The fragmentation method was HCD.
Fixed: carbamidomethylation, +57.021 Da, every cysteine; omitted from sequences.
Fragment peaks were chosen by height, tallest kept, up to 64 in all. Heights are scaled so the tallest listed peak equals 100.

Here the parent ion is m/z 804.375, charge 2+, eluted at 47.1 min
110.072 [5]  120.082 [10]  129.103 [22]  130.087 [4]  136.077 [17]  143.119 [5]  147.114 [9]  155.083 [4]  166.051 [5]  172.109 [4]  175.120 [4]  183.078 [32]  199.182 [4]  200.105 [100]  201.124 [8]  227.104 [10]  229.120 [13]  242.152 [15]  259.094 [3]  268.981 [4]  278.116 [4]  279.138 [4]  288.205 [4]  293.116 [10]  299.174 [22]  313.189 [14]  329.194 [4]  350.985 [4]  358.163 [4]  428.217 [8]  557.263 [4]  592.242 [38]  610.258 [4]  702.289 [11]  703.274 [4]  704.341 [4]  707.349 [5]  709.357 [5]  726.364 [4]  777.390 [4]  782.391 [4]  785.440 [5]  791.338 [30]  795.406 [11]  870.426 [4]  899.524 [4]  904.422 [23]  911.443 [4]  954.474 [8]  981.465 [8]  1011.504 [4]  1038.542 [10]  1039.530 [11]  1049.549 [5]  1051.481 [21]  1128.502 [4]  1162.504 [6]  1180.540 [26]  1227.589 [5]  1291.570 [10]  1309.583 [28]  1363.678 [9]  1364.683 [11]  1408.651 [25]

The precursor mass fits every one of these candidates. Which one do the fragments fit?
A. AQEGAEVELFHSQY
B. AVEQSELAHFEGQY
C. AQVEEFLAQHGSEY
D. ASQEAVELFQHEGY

Pick C, AQVEEFLAQHGSEY.

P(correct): 99%
Peaks accounted for: 592.24 (y5), 791.34 (y7), 904.42 (y8), 1180.54 (y10), 1309.58 (y11), 1408.65 (y12), 200.11 (b2), 299.17 (b3), 428.22 (b4), 557.26 (b5), 293.12 (y2-H2O), 702.29 (y6-H2O), 703.27 (y6-NH3), 1291.57 (y11-H2O), 183.08 (b2-NH3), 172.11 (a2), 201.12 (int. VE-CO), 229.12 (int. VE), 259.09 (int. EE), 313.19 (int. LAQ), 358.16 (int. VEE), 110.07 (imm. H), 120.08 (imm. F), 136.08 (imm. Y)